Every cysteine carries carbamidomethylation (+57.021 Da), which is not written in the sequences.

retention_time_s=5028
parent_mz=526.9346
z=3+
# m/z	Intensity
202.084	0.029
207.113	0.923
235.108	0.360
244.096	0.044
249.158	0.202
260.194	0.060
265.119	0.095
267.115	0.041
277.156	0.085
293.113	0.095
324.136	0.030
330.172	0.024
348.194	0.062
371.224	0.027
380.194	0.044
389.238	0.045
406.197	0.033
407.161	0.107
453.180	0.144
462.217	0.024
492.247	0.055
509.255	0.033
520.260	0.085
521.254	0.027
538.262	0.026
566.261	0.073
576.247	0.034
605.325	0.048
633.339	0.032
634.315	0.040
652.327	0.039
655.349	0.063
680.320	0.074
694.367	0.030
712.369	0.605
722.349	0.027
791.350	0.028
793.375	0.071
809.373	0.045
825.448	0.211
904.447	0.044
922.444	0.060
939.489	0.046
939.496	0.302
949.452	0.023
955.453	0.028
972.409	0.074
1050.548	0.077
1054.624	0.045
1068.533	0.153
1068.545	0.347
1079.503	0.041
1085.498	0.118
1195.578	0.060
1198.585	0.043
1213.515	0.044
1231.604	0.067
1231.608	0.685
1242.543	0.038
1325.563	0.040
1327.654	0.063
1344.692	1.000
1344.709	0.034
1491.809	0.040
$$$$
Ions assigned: 207.113 is a2, 235.108 is b2, 249.158 is LY-28 internal, 260.194 is y2, 265.119 is YE-28 internal, 277.156 is LY internal, 293.113 is YE internal, 348.194 is b3, 371.224 is y3-18, 380.194 is HEI internal, 389.238 is y3, 406.197 is LYE internal, 521.254 is precursor-17^3, 655.349 is y5, 712.369 is y6, 825.448 is y7, 939.489 is y8, 1068.533 is y9, 1231.604 is y10, 1327.654 is y11-17, 1344.692 is y11
Assignment: SFLYENIGEHEIK
Estimated probability: 99%
PTMs: none | Theoretical neutral mass: 1577.7726 Da | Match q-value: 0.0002 | Measured neutral mass: 1577.782 Da

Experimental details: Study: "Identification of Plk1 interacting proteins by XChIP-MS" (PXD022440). The sample was obtained from Xenopus laevis. The sample: material: chromatin immunoprecipitate from sperm nuclei replicated in egg extract; extract: formaldehyde cross-linked chromatin immunoprecipitation, in-gel tryptic digest. Proteolysis was carried out with trypsin. The spectra were recorded on TripleTOF 4600.